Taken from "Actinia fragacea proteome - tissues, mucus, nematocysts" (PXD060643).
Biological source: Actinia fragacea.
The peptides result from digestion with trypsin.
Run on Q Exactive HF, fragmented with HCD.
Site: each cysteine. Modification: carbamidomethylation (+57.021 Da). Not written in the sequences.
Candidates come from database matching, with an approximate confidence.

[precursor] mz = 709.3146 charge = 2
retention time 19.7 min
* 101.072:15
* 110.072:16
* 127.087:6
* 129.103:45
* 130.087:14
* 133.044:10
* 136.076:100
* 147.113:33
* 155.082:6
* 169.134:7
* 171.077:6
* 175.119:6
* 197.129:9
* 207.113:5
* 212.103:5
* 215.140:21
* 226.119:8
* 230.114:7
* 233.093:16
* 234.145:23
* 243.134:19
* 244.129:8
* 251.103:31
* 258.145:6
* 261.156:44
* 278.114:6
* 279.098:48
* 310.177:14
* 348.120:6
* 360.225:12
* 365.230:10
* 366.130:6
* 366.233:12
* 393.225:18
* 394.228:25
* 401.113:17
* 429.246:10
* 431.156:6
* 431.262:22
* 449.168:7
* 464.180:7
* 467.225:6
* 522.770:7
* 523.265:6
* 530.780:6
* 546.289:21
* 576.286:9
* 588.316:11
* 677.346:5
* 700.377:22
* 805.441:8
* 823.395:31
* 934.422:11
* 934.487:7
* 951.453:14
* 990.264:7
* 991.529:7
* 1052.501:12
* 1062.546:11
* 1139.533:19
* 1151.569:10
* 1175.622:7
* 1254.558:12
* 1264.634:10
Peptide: YDSTQNYDAVNK 0.99
Precursor mass error: -0.8 ppm
Explained intensity: 57%
Bonds covered: 10 of 11
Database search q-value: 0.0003
Observed mass: 1416.615 Da
Cleavage: one end was not made by the enzyme
Fragment ions:
mz,ion
101.072,imm Q
129.103,y(1)-18
130.087,y(1)-17
136.076,imm Y
147.113,y(1)
212.103,internal-TQ-18
230.114,internal-TQ
244.129,y(2)-17
251.103,a(2)
261.156,y(2)
278.114,internal-NY
279.098,b(2)
348.120,b(3)-18
360.225,y(3)
366.130,b(3)
431.262,y(4)
449.168,b(4)-18
464.180,internal-NYDA
467.225,y(8)-18^2+
546.289,y(5)
823.395,y(7)
934.422,y(8)-17
951.453,y(8)
1052.501,y(9)
1139.533,y(10)
1254.558,y(11)